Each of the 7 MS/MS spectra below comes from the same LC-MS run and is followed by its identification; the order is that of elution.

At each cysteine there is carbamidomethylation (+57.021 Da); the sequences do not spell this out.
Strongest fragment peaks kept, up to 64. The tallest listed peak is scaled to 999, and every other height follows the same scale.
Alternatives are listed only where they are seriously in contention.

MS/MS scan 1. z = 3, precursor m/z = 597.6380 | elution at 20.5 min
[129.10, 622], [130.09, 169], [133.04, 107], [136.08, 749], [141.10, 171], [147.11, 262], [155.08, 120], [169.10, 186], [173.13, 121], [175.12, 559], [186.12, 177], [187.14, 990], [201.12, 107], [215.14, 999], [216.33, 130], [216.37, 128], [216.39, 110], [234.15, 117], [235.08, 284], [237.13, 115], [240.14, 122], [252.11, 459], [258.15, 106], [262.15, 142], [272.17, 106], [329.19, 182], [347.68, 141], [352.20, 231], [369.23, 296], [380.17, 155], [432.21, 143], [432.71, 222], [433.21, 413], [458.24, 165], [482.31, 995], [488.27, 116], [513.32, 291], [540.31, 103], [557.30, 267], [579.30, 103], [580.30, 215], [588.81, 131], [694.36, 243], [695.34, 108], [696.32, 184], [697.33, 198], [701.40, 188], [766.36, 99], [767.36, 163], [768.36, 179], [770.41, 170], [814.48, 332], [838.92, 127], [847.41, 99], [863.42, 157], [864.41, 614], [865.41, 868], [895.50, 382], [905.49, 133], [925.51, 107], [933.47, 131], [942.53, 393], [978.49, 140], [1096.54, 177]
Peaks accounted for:
m/z 215.14: b2+
m/z 187.14: a2+
m/z 136.08: immonium Y
m/z 175.12: y1+
m/z 557.30: y5+
m/z 694.36: y6+
m/z 329.19: y3+
m/z 1096.54: b9+
m/z 770.41: b7+
m/z 458.24: y4+
m/z 347.68: y6++
m/z 933.47: b8+
m/z 838.92: y14++
m/z 272.17: y2+
Sequence: ITTRPSNYYHVEGPR at M+1
Est. probability: 0.99
Alternatives: none close
Chemical formula: C79H120N24O24; Monoisotopic mass: 1788.8907 Da; Cleavages seen: 10 of 14; Source protein: Expressed conserved protein (EmuJ_000224500, A0A087W1K5); Location: 58-72

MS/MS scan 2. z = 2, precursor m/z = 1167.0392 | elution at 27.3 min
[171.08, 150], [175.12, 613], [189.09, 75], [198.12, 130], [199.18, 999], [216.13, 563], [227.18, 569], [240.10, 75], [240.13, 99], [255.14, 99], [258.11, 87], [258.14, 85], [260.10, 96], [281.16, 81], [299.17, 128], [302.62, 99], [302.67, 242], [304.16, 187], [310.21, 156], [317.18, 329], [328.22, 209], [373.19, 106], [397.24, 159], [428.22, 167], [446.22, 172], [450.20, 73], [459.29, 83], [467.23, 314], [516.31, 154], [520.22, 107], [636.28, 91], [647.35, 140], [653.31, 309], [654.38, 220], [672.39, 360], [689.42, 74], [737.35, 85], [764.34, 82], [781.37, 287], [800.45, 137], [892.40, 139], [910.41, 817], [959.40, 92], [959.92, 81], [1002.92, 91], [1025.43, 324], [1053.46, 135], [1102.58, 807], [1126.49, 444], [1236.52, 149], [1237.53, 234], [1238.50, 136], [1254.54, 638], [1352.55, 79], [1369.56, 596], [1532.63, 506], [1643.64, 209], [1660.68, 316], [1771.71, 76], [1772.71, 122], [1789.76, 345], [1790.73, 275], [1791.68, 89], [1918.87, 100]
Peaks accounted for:
m/z 199.18: a2+
m/z 910.41: y6+
m/z 1254.54: y9+
m/z 175.12: y1+
m/z 1369.56: y10+
m/z 227.18: b2+
m/z 216.13: internal-SK
m/z 1532.63: y11+
m/z 1126.49: y8+
m/z 672.39: b6+
m/z 317.18: internal-TSK
m/z 1025.43: y7+
m/z 1660.68: y12+
m/z 467.23: y3+
m/z 653.31: y4+
m/z 781.37: y5+
m/z 1237.53: y9-H2O+ 13C
m/z 654.38: b6-H2O+
m/z 328.22: b3+
m/z 304.16: y2+
m/z 446.22: internal-TSKE
m/z 397.24: b4-H2O+
m/z 310.21: b3-H2O+
m/z 171.08: internal-TS-H2O
m/z 1236.52: y9-H2O+
m/z 892.40: y6-H2O+
m/z 800.45: b7+
m/z 1053.46: y16++
m/z 198.12: internal-SK-H2O
m/z 299.17: internal-TSK-H2O
m/z 1772.71: y13-NH3+
m/z 240.13: internal-KE-H2O
m/z 636.28: y4-NH3+
m/z 258.11: internal-EQ
m/z 258.14: internal-KE
m/z 764.34: y5-NH3+
m/z 1352.55: y10-NH3+
m/z 1771.71: y13-H2O+
m/z 189.09: internal-TS
m/z 450.20: y3-NH3+
Sequence: LITSKEQYDQTDEQWYER at M+1
Est. probability: 0.99
Alternatives: none close
Chemical formula: C102H150N26O37; Monoisotopic mass: 2331.0655 Da; Cleavages seen: 14 of 17; Source protein: Antigen II/3 (elp, Q05768); Location: 156-173

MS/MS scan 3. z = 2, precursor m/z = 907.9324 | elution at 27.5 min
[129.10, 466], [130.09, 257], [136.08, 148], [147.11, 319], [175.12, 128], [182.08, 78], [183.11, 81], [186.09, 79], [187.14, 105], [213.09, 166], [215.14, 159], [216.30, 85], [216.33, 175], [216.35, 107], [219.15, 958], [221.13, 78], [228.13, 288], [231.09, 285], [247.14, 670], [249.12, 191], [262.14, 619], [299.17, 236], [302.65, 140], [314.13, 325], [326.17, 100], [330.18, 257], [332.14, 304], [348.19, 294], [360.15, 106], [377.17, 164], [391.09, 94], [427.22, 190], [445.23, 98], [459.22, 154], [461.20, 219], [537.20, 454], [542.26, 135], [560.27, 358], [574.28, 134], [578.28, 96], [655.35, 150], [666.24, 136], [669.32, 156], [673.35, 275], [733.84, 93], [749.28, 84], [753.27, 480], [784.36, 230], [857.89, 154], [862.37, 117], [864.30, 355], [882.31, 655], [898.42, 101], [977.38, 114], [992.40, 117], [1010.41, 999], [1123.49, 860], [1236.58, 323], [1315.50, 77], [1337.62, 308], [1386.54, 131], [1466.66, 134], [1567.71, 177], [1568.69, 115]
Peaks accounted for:
m/z 1010.41: y8+
m/z 219.15: a2+
m/z 1123.49: y9+
m/z 247.14: b2+
m/z 882.31: y7+
m/z 262.14: y2+
m/z 753.27: y6+
m/z 129.10: y1-H2O+
m/z 537.20: y4+
m/z 560.27: b5-H2O+
m/z 864.30: y7-H2O+
m/z 314.13: internal-TET-H2O
m/z 1236.58: y10+
m/z 147.11: y1+
m/z 1337.62: y11+
m/z 332.14: internal-TET
m/z 348.19: b3+
m/z 673.35: b6-H2O+
m/z 130.09: y1-NH3+
m/z 330.18: b3-H2O+
m/z 784.36: y13++
m/z 249.12: internal-FT
m/z 1567.71: y13+
m/z 377.17: y3+
m/z 215.14: internal-TI
m/z 669.32: y11++
m/z 459.22: b4-H2O+
m/z 857.89: y14++
m/z 666.24: y5+
m/z 1466.66: y12+
m/z 992.40: y8-H2O+
m/z 187.14: internal-TI-CO
m/z 898.42: precursor-H2O++
m/z 445.23: internal-TETI
m/z 578.28: b5+
m/z 391.09: internal-CDD
m/z 733.84: y12++
m/z 221.13: internal-FT-CO
Sequence: VFTETIIKESECDDK at M+1
Est. probability: 0.99
Alternatives: none close
Chemical formula: C77H124N18O30S; Monoisotopic mass: 1812.8451 Da; Cleavages seen: 14 of 14; Source protein: Calpain (EmuJ_000719700, A0A068YBR8); Location: 544-558

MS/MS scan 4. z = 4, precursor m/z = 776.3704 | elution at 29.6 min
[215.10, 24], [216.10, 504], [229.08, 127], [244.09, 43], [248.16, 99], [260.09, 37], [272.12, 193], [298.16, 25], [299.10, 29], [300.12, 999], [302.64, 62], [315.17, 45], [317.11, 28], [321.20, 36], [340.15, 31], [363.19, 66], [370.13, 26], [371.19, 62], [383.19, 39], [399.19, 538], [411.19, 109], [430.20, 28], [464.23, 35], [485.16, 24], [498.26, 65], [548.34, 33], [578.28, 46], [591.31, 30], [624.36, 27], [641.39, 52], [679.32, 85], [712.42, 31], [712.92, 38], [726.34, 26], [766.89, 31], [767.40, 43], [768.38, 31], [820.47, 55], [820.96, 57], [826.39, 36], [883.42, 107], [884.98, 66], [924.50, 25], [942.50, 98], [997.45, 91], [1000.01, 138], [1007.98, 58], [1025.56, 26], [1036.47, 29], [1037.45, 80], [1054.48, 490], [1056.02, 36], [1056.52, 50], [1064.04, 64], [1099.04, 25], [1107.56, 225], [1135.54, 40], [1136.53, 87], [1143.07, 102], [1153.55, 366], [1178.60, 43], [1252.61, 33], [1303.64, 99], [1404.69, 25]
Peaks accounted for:
m/z 216.10: b2+
m/z 1107.56: y19++
m/z 272.12: internal-VN[+0.9840]G
m/z 1000.01: y17++
m/z 1143.07: y20++
m/z 942.50: y16++
m/z 884.98: y15++
m/z 1064.04: y18++
m/z 820.47: y14++
m/z 641.39: y5+
m/z 315.17: b3+
m/z 1178.60: y21++
m/z 244.09: internal-GDA
m/z 712.92: y12++ 13C
m/z 260.09: internal-N[+0.9840]GS
m/z 321.20: y5++
m/z 548.34: y9++
m/z 712.42: y12++
m/z 317.11: internal-N[+0.9840]GSG
m/z 430.20: b4+
m/z 624.36: y5-NH3+
m/z 1099.04: y19-NH3++
Sequence: SQVN[+0.9840]GSGDAASQDDESEAKELEVIPNVRR at M+1
Est. probability: 0.90
Alternatives: none close
Chemical formula: C125H205N39O53; Monoisotopic mass: 3100.4545 Da; Cleavages seen: 14 of 28

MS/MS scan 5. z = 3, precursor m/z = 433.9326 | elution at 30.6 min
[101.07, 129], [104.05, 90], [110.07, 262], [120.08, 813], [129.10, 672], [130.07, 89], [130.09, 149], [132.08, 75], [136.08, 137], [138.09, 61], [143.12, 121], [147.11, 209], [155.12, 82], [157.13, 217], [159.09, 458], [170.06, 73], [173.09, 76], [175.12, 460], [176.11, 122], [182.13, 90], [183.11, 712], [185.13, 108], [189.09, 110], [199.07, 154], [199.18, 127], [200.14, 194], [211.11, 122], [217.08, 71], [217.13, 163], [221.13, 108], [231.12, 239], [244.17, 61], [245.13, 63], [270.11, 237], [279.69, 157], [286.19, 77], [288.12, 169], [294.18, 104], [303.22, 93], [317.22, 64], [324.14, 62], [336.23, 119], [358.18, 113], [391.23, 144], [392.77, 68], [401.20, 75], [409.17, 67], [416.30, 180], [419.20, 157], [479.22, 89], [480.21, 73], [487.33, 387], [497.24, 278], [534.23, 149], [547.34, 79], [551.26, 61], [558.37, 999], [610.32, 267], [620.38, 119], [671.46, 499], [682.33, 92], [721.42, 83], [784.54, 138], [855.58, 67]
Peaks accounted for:
m/z 558.37: y5+
m/z 671.46: y6+
m/z 175.12: y1+
m/z 487.33: y4+
m/z 497.24: b5-H2O+
m/z 610.32: b6-H2O+
m/z 270.11: internal-DTA-H2O
m/z 200.14: a2+
m/z 416.30: y3+
m/z 288.12: internal-DTA
m/z 279.69: y5++
m/z 784.54: y7+
m/z 101.07: a1+
m/z 211.11: b2-NH3+
m/z 336.23: y6++
m/z 303.22: y2+
m/z 286.19: y2-NH3+
m/z 401.20: internal-DTAL
m/z 392.77: y7++
m/z 855.58: y8+
m/z 244.17: y4++
Sequence: QVDTALIAAIKR at M+1
Est. probability: 0.99
Alternatives: none close
Chemical formula: C57H103N17O17; Monoisotopic mass: 1297.7718 Da; Cleavages seen: 8 of 11; Source protein: Large ribosomal subunit protein eL6 (EmuJ_000446300, A0A068XXS3); Location: 204-215

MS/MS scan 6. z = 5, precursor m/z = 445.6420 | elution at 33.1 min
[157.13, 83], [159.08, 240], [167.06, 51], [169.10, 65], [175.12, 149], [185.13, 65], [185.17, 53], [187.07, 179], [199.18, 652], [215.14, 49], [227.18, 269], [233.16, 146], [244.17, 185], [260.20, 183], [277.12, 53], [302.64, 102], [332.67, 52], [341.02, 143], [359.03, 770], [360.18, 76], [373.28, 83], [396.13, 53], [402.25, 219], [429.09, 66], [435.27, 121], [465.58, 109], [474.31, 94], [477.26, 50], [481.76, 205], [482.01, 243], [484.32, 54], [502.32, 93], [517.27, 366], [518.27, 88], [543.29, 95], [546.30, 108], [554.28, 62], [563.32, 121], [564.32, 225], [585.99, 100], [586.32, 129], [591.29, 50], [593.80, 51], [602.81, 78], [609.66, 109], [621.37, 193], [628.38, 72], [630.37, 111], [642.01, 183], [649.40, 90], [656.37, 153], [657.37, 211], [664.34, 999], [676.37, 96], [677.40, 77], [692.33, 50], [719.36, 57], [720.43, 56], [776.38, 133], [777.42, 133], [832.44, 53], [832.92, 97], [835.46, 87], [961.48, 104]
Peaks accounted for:
m/z 260.20: y2+
m/z 642.01: y16+++
m/z 586.32: y14+++ 13C
m/z 609.66: y15+++
m/z 585.99: y14+++
m/z 502.32: y4+
m/z 649.40: y5+
m/z 835.46: y7+
m/z 157.13: a2+
m/z 373.28: y3+
m/z 185.13: b2+
m/z 720.43: y6+
m/z 484.32: y4-H2O+
Sequence: IADPAHREQLEKDAFEILK at M+1
Est. probability: 0.90
Alternatives: none close
Chemical formula: C99H159N27O31; Monoisotopic mass: 2222.1695 Da; Cleavages seen: 10 of 18; Source protein: Acetyl coenzyme A hydrolase transferase (EmuJ_001087900, A0A068YM40); Location: 446-464

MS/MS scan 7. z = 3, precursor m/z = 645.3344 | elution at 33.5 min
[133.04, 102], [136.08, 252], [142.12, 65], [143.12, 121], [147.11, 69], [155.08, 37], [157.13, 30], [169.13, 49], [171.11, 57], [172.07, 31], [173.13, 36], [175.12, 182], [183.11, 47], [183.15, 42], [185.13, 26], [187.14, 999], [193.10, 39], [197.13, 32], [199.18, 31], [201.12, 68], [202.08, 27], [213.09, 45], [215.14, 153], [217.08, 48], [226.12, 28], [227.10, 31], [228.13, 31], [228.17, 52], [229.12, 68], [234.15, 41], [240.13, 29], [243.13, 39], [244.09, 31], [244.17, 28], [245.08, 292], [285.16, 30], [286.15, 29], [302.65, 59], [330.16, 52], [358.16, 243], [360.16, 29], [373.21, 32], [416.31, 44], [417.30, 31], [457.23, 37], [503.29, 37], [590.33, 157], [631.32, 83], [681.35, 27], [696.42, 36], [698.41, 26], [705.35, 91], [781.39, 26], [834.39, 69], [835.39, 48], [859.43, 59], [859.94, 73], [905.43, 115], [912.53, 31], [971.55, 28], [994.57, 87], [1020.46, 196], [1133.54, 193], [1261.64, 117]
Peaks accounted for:
m/z 187.14: a2+
m/z 245.08: internal-DE
m/z 358.16: internal-IDE
m/z 1020.46: y9+
m/z 1133.54: y10+
m/z 175.12: y1+
m/z 590.33: y5+
m/z 215.14: b2+
m/z 1261.64: y11+
m/z 905.43: y8+
m/z 705.35: y6+
m/z 631.32: y11++
m/z 834.39: y7+
m/z 201.12: internal-SL
m/z 229.12: internal-ID
m/z 859.43: y15++
m/z 330.16: b3+
m/z 228.17: internal-VK
m/z 217.08: internal-DE-CO
m/z 183.11: internal-SL-H2O
m/z 243.13: internal-EL
m/z 503.29: y4+
m/z 457.23: internal-DELV
m/z 173.13: internal-SL-CO
m/z 197.13: b2-H2O+
m/z 912.53: b8+
m/z 286.15: y2-NH3+
Sequence: TIDELVKLDAEDSSLQR at M+2
Est. probability: 0.99
Alternatives: none close
Chemical formula: C81H138N22O32; Monoisotopic mass: 1930.9848 Da; Cleavages seen: 11 of 16; Source protein: Rho gdp dissociation inhibitor (EmuJ_001152900, A0A068YG11); Location: 25-41

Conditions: Taxonomy: Echinococcus multilocularis. Sample conditions: material: metacestode vesicle tissue; method: nanoLC C18, Q Exactive, data-dependent label-free. Proteolysis: trypsin. Frag. method: HCD.